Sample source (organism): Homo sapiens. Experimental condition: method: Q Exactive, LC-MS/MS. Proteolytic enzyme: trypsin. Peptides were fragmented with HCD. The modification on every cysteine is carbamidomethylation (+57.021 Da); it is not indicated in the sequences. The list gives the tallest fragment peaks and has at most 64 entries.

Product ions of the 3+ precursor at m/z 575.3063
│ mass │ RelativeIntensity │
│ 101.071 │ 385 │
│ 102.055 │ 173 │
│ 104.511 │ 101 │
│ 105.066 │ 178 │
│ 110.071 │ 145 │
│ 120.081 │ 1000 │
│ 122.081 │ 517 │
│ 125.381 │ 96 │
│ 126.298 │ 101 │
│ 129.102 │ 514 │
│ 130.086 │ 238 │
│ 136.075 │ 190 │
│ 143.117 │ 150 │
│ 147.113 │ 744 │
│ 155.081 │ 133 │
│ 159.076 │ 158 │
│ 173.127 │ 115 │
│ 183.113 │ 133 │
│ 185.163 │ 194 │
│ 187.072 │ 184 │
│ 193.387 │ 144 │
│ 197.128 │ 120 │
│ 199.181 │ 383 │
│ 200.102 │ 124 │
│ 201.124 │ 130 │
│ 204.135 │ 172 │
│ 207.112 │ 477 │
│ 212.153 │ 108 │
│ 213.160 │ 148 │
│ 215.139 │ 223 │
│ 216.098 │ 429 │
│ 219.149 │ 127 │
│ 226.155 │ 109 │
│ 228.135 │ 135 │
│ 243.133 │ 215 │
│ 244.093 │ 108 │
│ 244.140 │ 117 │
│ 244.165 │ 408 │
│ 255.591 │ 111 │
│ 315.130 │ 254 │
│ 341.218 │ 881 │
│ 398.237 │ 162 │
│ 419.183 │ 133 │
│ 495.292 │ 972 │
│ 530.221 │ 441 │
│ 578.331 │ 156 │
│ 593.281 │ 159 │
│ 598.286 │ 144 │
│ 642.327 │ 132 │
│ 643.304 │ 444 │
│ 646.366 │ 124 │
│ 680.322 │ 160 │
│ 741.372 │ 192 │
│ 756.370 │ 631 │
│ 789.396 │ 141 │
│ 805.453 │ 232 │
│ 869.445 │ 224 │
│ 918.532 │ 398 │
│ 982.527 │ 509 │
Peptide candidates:
  SQDAQLVLLNM(+15.99)PGPPK (confident, 99%)
Modifications: oxidation on M11 | Chemical formula: C75H126N20O24S | Error: -0.2 ppm | Matched intensity: 45% | Cleavages seen: 10 of 15 | From protein: Solute carrier family 12 member 7 (SLC12A7, Q9Y666) | Position in protein: 1031-1046 | Species: Homo sapiens
Peak assignments: 101.071 Imm-Q; 129.102 y1-H2O; 130.086 y1-NH3; 147.113 y1; 216.098 b2; 226.155 y2-H2O; 244.165 y2; 315.130 internal-QDA; 341.218 y3; 398.237 y4; 495.292 y5; 530.221 b5; 578.331 y6-CH4SO; 642.327 y6; 643.304 b6; 756.370 y7; 805.453 y8-CH4SO